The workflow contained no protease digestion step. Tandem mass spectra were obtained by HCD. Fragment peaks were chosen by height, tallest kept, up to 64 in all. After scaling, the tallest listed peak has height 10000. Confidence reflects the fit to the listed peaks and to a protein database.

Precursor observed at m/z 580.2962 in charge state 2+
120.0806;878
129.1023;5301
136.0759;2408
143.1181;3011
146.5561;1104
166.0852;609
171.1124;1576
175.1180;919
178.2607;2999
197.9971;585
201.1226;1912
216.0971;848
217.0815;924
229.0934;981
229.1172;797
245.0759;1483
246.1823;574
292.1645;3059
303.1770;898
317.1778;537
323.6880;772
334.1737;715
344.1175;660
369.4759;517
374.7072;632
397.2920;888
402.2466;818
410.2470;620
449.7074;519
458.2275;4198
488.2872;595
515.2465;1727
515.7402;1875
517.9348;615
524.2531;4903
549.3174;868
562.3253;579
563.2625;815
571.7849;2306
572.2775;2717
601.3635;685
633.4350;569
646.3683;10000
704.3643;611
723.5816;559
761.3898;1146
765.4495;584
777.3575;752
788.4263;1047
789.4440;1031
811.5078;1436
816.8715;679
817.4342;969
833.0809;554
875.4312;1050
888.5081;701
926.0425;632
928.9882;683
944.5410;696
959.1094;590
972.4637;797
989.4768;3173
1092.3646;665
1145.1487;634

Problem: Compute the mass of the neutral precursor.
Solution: 1158.578 Da, obtained as 2 × (m/z − 1.00728).

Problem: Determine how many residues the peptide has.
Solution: Peptide length = 10 residues.

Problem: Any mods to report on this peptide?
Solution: None.

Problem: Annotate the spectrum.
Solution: y1 +R 175.12, y2 +Q 303.18, y3 +V 402.25, y4 +F 549.32, y5 +P 646.37, y5^2+ 323.69, y6 +D 761.39, y7 +N 875.43, y8 +N 989.48, b2 +AV 171.11, y8-NH3 972.46, a2 143.12, p-NH3^2+ 571.78, internal NND 344.12, immonium F 120.08

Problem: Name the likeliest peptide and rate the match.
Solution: AVNNDPFVQR
Estimated probability: 99%
Runners-up: none